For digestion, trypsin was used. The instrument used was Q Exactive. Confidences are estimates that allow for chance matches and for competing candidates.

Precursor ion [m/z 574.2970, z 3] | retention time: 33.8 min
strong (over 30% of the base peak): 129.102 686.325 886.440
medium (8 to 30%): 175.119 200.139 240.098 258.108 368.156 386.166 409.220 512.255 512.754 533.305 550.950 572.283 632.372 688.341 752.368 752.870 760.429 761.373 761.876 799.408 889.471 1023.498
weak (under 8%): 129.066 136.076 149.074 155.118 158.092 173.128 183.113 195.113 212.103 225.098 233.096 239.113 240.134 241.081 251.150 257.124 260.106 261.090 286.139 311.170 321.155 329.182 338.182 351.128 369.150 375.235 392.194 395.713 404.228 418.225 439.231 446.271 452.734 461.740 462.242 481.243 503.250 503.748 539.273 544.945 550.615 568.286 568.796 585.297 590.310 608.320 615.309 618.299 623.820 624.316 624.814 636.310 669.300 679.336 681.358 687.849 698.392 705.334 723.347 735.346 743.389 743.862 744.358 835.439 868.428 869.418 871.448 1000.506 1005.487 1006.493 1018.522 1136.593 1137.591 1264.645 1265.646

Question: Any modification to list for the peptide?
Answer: No, none to report.

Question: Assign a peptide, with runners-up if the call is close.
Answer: AKEQQLHSLNYAYR
Match probability: 0.99

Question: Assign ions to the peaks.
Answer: 136.076 Imm-Y, 158.092 y1-NH3, 175.119 y1, 183.113 b2-NH3, 200.139 b2, 225.098 internal HS, 240.098 internal EQ-H2O, 251.150 internal LH, 257.124 internal QQ, 258.108 internal EQ, 311.170 b3-H2O, 321.155 y2-NH3, 329.182 b3, 338.182 y2, 368.156 internal EQQ-H2O, 386.166 internal EQQ, 392.194 y3-NH3, 409.220 y3, 418.225 b7^2, 439.231 b4-H2O, 452.734 b8-H2O^2, 461.740 b8^2, 503.250 y8-H2O^2, 503.748 y8-H2O^2 iso1, 512.255 y8^2, 512.754 y8^2 iso1, 550.615 y13^3, 568.796 y9^2, 572.283 y4, 585.297 b5, 623.820 y10-H2O^2, 624.316 y10-NH3^2, 624.814 y10-NH3^2 iso1, 669.300 y5-NH3, 681.358 b6-NH3, 686.325 y5, 687.849 y11-H2O^2, 688.341 y11-NH3^2, 752.368 y12-H2O^2, 752.870 y12-NH3^2, 761.373 y12^2, 761.876 y12^2 iso1, 799.408 y6, 835.439 b7, 868.428 y7-H2O, 869.418 y7-NH3, 886.440 y7, 1005.487 y8-H2O, 1018.522 b9-NH3, 1023.498 y8, 1136.593 y9, 1137.591 y9 iso1, 1264.645 y10, 1265.646 y10 iso1